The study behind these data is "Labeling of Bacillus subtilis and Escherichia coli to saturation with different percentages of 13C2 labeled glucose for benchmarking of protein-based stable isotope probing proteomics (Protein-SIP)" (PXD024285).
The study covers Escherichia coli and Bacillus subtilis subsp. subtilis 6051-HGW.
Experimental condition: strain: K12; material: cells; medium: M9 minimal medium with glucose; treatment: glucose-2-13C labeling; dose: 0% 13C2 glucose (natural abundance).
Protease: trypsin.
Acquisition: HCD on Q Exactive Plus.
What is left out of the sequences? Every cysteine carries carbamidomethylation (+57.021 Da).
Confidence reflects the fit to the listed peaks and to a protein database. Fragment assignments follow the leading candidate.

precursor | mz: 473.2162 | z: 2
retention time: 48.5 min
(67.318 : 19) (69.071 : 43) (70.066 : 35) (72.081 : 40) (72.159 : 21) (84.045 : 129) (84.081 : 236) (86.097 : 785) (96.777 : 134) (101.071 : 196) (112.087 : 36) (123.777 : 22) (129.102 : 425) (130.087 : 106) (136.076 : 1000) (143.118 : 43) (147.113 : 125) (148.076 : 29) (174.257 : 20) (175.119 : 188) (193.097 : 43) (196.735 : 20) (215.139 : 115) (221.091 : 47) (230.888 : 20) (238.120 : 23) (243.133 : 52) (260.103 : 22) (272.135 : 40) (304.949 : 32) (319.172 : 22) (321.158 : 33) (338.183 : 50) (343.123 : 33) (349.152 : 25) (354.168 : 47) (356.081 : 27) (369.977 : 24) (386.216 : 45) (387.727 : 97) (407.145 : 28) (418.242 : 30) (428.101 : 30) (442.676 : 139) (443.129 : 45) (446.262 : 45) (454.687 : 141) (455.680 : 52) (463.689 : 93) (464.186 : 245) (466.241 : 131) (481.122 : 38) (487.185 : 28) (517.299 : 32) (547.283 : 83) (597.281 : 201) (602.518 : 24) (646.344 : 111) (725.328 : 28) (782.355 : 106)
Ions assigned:
m/z 136.076: Y immonium
m/z 597.281: y4
m/z 101.071: Q immonium
m/z 175.119: y1
m/z 466.241: y3
m/z 84.045: Q-NH3 immonium
m/z 782.355: y6
m/z 338.183: y2
m/z 221.091: b2
m/z 193.097: a2
m/z 112.087: R-NH3 immonium
m/z 321.158: a3
m/z 725.328: y5
m/z 349.152: b3
Proposed sequence: YGQMQYR [99%]
Formula: C41H60N12O12S; Calculated mass: 944.4174 Da; Share of listed intensity explained: 36%; Source protein: L-glyceraldehyde 3-phosphate reductase (gpr, Q8X529); Order not shown by the fragments: none